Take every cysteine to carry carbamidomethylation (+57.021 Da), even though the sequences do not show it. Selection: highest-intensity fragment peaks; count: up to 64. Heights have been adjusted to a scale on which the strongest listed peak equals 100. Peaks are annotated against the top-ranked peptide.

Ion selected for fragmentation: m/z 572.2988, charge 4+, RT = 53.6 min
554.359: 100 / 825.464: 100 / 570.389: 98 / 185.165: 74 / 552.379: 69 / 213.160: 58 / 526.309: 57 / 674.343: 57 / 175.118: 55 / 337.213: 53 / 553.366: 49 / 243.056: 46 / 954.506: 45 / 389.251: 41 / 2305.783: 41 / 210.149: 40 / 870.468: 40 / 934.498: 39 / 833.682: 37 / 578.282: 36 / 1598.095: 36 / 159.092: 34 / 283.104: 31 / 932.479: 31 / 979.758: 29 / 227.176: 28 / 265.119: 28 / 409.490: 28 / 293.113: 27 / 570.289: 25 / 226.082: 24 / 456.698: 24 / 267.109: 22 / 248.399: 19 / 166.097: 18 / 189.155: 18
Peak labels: 825.46 = y7, 526.31 = y4, 175.12 = y1, 954.51 = y8, 389.25 = y3, 870.47 = b8
Top candidate: KIESLGNQIGEYEGELHTLR
Estimated confidence: very likely
Other candidates: none close
Mods: none
Chemical formula: C99H160N28O34
Monoisotopic mass: 2285.1652 Da
Precursor neutral mass: 2285.166 Da
Order taken from the database: K1-Q8, I9-Y12, G14-L16, T18-L19

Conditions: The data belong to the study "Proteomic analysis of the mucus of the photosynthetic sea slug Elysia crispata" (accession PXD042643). The sample was sourced from Elysia crispata. Recorded for this sample: material: mucus; time: adult. The digestion used trypsin. Setup: Q Exactive, HCD.